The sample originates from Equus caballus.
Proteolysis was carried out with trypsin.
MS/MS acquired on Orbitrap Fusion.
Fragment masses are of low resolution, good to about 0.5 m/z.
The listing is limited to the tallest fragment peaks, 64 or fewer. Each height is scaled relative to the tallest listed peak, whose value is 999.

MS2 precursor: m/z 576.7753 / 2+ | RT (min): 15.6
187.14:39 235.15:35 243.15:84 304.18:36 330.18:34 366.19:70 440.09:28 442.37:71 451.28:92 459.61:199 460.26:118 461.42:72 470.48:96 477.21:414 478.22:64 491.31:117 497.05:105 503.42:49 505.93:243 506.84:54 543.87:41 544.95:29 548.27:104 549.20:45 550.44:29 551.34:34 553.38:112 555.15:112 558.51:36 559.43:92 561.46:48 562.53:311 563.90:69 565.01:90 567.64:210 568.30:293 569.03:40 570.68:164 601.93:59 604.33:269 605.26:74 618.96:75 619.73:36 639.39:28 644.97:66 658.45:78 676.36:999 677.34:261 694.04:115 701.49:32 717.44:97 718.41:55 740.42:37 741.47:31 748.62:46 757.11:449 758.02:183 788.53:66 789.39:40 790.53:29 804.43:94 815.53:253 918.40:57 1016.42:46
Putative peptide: FSNQPQFER
Estimated confidence: high
Modified residues: none | Elemental formula: C51H73N15O16 | Source protein: Lactase/phlorizin hydrolase (LCT, F7A389) | Taxon: Equus caballus | Stretches of unproven order: P5-Q6, E8-R9
What each peak is: 304.18 [y2]; 451.28 [y3]; 676.36 [y5]; 804.43 [y6]; 918.40 [y7]; 503.42 [y8^2]; 235.15 [b2]; 477.21 [b4]; 658.45 [y5-H2O]; 567.64 [parent-H2O^2]; 478.22 [b4 iso1]; 677.34 [y5 iso1]